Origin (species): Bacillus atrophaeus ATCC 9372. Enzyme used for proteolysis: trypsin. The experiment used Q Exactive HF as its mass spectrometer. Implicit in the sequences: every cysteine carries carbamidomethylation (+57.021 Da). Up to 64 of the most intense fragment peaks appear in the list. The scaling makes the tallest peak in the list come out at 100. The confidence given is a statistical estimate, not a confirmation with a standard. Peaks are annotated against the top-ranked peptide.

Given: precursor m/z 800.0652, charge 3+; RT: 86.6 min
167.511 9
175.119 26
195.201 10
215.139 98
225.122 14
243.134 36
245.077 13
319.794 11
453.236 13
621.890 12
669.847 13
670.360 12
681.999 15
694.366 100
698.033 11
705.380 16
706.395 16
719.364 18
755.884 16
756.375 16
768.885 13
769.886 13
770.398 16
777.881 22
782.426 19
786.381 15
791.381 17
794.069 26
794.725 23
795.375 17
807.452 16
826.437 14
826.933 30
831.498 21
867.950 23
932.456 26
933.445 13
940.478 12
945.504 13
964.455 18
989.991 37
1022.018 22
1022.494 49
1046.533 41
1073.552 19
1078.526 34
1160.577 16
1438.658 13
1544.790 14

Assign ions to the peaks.
y1+ +R = 175.119, y5+ = 694.366, y6+ +L = 807.452, y8+ +EH = 1073.552, y11++ +AHK = 705.380, y12++ +E = 769.886, y13++ +L = 826.437, y17++ = 1078.526, b2+ +EI = 243.134, y17-CH4SO++ = 1046.533, b2-H2O+ = 225.122, b4-H2O+ = 453.236, a2+ = 215.139, prec-H2O+++ = 794.069, internal DE = 245.077

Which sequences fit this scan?
EILDEM(ox)LEAHKEHLPQFFR (very strong, 99%)